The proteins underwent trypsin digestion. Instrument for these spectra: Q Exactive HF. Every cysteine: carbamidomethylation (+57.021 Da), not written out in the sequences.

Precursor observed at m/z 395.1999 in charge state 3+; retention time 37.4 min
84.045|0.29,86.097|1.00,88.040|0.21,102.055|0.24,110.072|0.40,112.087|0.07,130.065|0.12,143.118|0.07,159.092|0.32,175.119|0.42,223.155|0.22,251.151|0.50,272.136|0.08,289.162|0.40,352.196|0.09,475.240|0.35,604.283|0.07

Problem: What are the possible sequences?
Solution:
1) HLTLDEWNR (very strong)

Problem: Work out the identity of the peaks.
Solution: 86.097 imm(L/I); 251.151 b2; 175.119 y1; 110.072 imm(H); 289.162 y2; 475.240 y3; 159.092 imm(W); 84.045 imm(E-H2O); 102.055 imm(E); 223.155 a2; 88.040 imm(D); 352.196 b3; 272.136 y2-NH3; 112.087 imm(R-NH3); 604.283 y4